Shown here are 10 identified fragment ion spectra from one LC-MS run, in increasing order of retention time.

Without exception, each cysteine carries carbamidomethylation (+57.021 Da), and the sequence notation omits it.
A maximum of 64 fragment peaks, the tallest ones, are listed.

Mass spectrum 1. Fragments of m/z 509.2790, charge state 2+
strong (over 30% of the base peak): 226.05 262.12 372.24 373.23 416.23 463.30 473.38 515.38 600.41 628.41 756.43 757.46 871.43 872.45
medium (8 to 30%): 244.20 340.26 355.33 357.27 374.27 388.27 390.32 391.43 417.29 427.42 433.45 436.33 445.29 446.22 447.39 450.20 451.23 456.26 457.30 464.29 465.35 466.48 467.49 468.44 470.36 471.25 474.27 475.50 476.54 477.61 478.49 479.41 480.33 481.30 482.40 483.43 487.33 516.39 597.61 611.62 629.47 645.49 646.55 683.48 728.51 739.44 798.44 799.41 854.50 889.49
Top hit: RQMVLQDK (near certain)
Modified residues: none
Formula: C42H76N14O13S
Error: -0.2 ppm
Bonds covered: 5 of 7
Observed mass: 1016.543 Da
Peaks accounted for: 262.12 (y2) | 390.32 (y3) | 416.23 (b3) | 515.38 (b4) | 628.41 (b5) | 756.43 (b6) | 871.43 (b7) | 372.24 (y3-18) | 373.23 (y3-17) | 739.44 (b6-17) | 388.27 (a3) | 374.27 (y3-17 isotope) | 417.29 (b3 isotope) | 516.39 (b4 isotope) | 629.47 (b5 isotope) | 757.46 (b6 isotope) | 872.45 (b7 isotope)

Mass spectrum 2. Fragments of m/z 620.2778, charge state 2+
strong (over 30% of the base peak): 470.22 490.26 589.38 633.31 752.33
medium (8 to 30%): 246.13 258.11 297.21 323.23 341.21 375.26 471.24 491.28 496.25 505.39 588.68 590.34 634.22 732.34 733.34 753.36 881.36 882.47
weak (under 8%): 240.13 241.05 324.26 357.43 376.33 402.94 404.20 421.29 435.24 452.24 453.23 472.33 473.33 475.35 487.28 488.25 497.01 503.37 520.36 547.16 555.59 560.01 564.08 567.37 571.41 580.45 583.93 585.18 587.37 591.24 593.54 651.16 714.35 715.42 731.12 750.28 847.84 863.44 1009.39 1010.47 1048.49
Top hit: ETQEYVDEAR (near certain)
Modified residues: none
Formula: C51H78N14O22
Error: -0.4 ppm
Bonds covered: 7 of 9
Observed mass: 1238.541 Da
Peaks accounted for: 246.13 (y2) | 375.26 (y3) | 490.26 (y4) | 589.38 (y5) | 752.33 (y6) | 881.36 (y7) | 1009.39 (y8) | 505.39 (y8^2+) | 488.25 (b4) | 651.16 (b5) | 750.28 (b6) | 571.41 (y5-18) | 863.44 (y7-18) | 496.25 (y8-18^2+) | 341.21 (b3-18) | 470.22 (b4-18) | 633.31 (b5-18) | 732.34 (b6-18) | 1048.49 (b9-17) | 376.33 (y3 isotope) | 491.28 (y4 isotope) | 590.34 (y5 isotope) | 753.36 (y6 isotope) | 882.47 (y7 isotope) | 1010.47 (y8 isotope)

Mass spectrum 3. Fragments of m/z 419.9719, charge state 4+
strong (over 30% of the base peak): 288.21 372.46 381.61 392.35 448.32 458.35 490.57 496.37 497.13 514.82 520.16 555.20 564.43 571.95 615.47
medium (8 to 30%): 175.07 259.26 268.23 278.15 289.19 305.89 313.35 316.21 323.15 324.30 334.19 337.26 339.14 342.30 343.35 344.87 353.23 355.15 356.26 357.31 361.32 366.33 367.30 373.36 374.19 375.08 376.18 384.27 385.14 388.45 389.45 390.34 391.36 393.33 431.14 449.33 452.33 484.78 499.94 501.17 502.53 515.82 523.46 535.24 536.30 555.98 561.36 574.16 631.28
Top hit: TAGHINHALLNSCLR (near certain)
Modified residues: only the fixed ones
Formula: C70H117N25O21S
Error: +0.5 ppm
Bonds covered: 7 of 14
Observed mass: 1675.858 Da
Peaks accounted for: 175.07 (y1) | 288.21 (y2) | 448.32 (y3) | 535.24 (y4) | 366.33 (b7^2+) | 458.35 (b9^2+) | 514.82 (b10^2+) | 571.95 (b11^2+) | 615.47 (b12^2+) | 381.61 (b11^3+ or y6^2+)

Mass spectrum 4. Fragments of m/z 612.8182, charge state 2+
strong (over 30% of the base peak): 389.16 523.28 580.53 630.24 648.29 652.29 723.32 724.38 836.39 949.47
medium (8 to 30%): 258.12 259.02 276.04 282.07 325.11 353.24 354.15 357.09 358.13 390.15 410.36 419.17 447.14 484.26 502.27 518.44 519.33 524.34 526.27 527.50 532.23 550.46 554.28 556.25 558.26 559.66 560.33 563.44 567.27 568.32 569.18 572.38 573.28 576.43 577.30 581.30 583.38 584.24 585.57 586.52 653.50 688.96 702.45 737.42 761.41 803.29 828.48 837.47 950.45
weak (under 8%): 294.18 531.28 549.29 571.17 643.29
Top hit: M(ox)QLLAETQFK (near certain)
Modified residues: oxidation on M1
Formula: C54H89N13O17S
Error: -0.1 ppm
Bonds covered: 7 of 9
Observed mass: 1223.622 Da
Peaks accounted for: 294.18 (y2) | 523.28 (y4) | 652.29 (y5) | 723.32 (y6) | 836.39 (y7) | 949.47 (y8) | 276.04 (b2) | 389.16 (b3) | 502.27 (b4) | 803.29 (b7) | 258.12 (b2-18) | 259.02 (b2-17) | 484.26 (b4-18) | 556.25 (b5-17) | 390.15 (b3 isotope) | 724.38 (y6 isotope) | 837.47 (y7 isotope) | 950.45 (y8 isotope)

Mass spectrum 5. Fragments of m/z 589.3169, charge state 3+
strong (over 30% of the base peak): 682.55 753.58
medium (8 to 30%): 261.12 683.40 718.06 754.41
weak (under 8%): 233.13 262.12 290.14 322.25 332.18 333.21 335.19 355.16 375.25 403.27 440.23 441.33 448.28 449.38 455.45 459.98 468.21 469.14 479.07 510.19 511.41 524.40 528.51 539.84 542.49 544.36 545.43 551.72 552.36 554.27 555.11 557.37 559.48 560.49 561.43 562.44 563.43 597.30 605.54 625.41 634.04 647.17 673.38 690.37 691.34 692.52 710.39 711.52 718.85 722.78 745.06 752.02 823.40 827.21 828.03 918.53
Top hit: LFAAPGGLADATINAAHR (very likely)
Modified residues: none
Formula: C78H124N24O23
Error: +1.0 ppm
Bonds covered: 4 of 17
Observed mass: 1764.929 Da
Peaks accounted for: 682.55 (y14^2+) | 455.45 (y14^3+) | 718.06 (y15^2+) | 753.58 (y16^2+) | 827.21 (y17^2+) | 551.72 (y17^3+) | 261.12 (b2) | 332.18 (b3) | 403.27 (b4) | 448.28 (b10-18^2+) | 233.13 (a2) | 375.25 (a4)

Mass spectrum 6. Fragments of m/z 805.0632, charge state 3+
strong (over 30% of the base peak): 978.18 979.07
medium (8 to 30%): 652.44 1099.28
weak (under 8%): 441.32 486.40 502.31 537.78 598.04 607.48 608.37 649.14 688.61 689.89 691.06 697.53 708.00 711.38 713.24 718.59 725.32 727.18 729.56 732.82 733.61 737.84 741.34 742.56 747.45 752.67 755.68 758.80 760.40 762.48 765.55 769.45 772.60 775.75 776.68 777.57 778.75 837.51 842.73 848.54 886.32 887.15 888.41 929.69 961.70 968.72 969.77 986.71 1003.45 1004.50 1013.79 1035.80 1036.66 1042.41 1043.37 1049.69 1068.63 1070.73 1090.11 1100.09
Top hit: SEGGGAPSSLRPSLGGPTSLDEWR (near certain)
Modified residues: none
Formula: C102H161N31O37
Error: +0.3 ppm
Bonds covered: 3 of 23
Observed mass: 2412.168 Da
Peaks accounted for: 1003.45 (y8) | 978.18 (y18^2+) | 652.44 (y18^3+) | 1099.28 (y22^2+)

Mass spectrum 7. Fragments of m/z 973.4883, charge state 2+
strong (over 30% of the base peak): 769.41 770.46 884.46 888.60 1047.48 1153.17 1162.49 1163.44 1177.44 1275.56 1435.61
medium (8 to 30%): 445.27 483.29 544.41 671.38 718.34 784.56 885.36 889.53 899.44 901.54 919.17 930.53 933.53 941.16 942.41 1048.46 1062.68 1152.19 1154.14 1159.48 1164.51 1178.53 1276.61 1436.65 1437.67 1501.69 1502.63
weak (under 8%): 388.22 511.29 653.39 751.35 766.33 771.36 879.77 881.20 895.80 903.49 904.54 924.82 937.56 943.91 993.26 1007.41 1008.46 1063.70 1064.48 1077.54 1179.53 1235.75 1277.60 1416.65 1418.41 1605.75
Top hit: GILGGLCLDYDPQVGGPSK (near certain)
Modified residues: only the fixed ones
Formula: C85H136N22O28S
Error: +0.3 ppm
Bonds covered: 11 of 18
Observed mass: 1944.962 Da
Peaks accounted for: 388.22 (y4) | 445.27 (y5) | 544.41 (y6) | 769.41 (y8) | 884.46 (y9) | 1047.48 (y10) | 1162.49 (y11) | 1275.56 (y12) | 1435.61 (y13) | 718.34 (y13^2+) | 1605.75 (y15) | 888.60 (y17^2+) | 511.29 (b6) | 671.38 (b7) | 784.56 (b8) | 899.44 (b9) | 1177.44 (b11) | 1501.69 (b14) | 751.35 (y8-18) | 653.39 (b7-18) | 1159.48 (b11-18) | 483.29 (a6) | 770.46 (y8 isotope) | 885.36 (y9 isotope) | 1048.46 (y10 isotope) | 1163.44 (y11 isotope) | 1178.53 (b11 isotope) | 1276.61 (y12 isotope) | 1436.65 (y13 isotope) | 1502.63 (b14 isotope)

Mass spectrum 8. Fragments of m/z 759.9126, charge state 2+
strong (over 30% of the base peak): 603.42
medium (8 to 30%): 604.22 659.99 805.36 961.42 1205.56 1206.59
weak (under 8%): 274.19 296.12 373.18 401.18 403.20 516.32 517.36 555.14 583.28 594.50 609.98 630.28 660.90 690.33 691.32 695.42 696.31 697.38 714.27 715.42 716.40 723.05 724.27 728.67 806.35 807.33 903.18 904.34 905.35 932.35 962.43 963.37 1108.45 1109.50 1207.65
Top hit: LSIPFGVDSSIEVR (near certain)
Modified residues: none
Formula: C68H111N17O22
Error: +1.1 ppm
Bonds covered: 8 of 13
Observed mass: 1517.811 Da
Peaks accounted for: 516.32 (y4) | 690.33 (y6) | 805.36 (y7) | 904.34 (y8) | 961.42 (y9) | 1108.45 (y10) | 1205.56 (y11) | 659.99 (y12^2+) | 696.31 (b7-18) | 603.42 (y5 or y11^2+) | 517.36 (y4 isotope) | 691.32 (y6 isotope) | 697.38 (b7-18 isotope) | 806.35 (y7 isotope) | 905.35 (y8 isotope) | 962.43 (y9 isotope) | 1109.50 (y10 isotope) | 1206.59 (y11 isotope)

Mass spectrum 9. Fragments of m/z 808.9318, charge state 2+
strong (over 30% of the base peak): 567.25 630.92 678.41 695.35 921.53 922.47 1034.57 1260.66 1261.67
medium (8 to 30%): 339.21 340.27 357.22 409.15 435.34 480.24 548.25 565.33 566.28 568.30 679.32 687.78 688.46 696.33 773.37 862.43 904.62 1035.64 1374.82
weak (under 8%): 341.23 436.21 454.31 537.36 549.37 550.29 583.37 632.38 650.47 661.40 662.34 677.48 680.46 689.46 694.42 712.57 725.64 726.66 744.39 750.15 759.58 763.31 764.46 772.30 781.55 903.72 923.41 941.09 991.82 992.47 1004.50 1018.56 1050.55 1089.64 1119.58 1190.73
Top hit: ELNPEIILQSAFDK (near certain)
Modified residues: none
Formula: C73H117N17O24
Error: +2.0 ppm
Bonds covered: 10 of 13
Observed mass: 1615.849 Da
Peaks accounted for: 409.15 (y3) | 480.24 (y4) | 567.25 (y5) | 695.35 (y6) | 921.53 (y8) | 1034.57 (y9) | 1260.66 (y11) | 630.92 (y11^2+) | 1374.82 (y12) | 687.78 (y12^2+) | 744.39 (y13^2+) | 357.22 (b3) | 454.31 (b4) | 583.37 (b5) | 696.33 (b6) | 1050.55 (b9) | 550.29 (y5-17) | 339.21 (b3-18) | 340.27 (b3-17) | 565.33 (b5-18) | 678.41 (b6-18) | 1119.58 (b10-18) | 1190.73 (b11-18) | 904.62 (b8-18 or y8-17) | 568.30 (y5 isotope) | 1035.64 (y9 isotope) | 1261.67 (y11 isotope)

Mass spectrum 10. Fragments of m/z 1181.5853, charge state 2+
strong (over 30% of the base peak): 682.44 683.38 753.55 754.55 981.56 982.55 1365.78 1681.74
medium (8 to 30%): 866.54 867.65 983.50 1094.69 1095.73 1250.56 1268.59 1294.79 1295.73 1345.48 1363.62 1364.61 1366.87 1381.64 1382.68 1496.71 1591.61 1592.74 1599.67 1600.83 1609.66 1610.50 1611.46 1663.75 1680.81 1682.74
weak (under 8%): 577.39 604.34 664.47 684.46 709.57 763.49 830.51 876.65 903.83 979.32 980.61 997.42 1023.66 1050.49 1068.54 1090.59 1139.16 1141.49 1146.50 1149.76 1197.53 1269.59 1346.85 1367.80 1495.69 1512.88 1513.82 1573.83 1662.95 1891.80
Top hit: ADSDTCLSFAEAIDIAPITVPR (near certain)
Modified residues: only the fixed ones
Formula: C102H164N26O36S
Error: +1.6 ppm
Bonds covered: 10 of 21
Observed mass: 2361.156 Da
Peaks accounted for: 682.44 (y6) | 753.55 (y7) | 866.54 (y8) | 981.56 (y9) | 1094.69 (y10) | 1294.79 (y12) | 1365.78 (y13) | 1512.88 (y14) | 763.49 (b7) | 997.42 (b9) | 1068.54 (b10) | 1197.53 (b11) | 1268.59 (b12) | 1381.64 (b13) | 1496.71 (b14) | 1609.66 (b15) | 1680.81 (b16) | 664.47 (y6-18) | 979.32 (b9-18) | 1050.49 (b10-18) | 1250.56 (b12-18) | 1363.62 (b13-18) | 1591.61 (b15-18) | 1663.75 (b16-17) | 683.38 (y6 isotope) | 754.55 (y7 isotope) | 867.65 (y8 isotope) | 982.55 (y9 isotope) | 1095.73 (y10 isotope) | 1269.59 (b12 isotope) | 1364.61 (b13-18 isotope) | 1366.87 (y13 isotope) | 1382.68 (b13 isotope) | 1513.82 (y14 isotope) | 1592.74 (b15-18 isotope) | 1610.50 (b15 isotope)

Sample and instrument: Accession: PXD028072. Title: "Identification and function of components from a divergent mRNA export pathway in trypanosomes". Taxonomy: Trypanosoma cruzi Dm28c. Experimental condition: strain: Dm28c; genotype: wild type. Cleavage enzyme: trypsin. Mass spectrometer: LTQ Orbitrap XL ETD. Fragment masses are of low resolution, good to about 0.5 m/z.